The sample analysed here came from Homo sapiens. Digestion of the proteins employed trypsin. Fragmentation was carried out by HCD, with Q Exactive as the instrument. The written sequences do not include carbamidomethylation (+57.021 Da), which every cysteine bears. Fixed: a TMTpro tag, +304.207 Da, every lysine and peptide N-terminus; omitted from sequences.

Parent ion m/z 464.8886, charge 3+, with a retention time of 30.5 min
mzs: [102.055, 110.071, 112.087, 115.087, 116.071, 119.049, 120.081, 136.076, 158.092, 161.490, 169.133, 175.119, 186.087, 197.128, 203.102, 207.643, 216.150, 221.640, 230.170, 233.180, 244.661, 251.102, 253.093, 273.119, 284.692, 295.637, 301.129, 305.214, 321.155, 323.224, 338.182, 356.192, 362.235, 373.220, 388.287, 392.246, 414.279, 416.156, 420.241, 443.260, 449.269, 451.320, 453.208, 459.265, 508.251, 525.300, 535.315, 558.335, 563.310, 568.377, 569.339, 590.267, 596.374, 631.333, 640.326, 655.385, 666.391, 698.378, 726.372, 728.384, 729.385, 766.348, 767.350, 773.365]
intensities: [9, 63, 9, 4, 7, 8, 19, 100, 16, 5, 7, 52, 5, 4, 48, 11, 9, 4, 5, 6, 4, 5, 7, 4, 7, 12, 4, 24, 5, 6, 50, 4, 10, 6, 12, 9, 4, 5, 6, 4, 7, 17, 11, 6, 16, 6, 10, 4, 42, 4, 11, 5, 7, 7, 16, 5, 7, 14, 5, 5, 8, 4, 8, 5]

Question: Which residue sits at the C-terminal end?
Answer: Arginine, written R.

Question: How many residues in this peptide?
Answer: 8 residues long.

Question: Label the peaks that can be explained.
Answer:
ion	m/z
y1	175.119
y2	338.182
y3	453.208
y4	590.267
y4++	295.637
b1	362.235
b2	525.300
b3	640.326
y1-NH3	158.092
y2-NH3	321.155
int(HD)	253.093
int(YH)	301.129
int(DYH)	416.156
imm H	110.071
imm R-NH3	112.087
imm Y	136.076
whole tag	305.214

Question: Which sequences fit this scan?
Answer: GYDYHDYR - near certain

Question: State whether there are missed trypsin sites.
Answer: There are none.

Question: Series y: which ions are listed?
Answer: y1, y2, y3 and y4.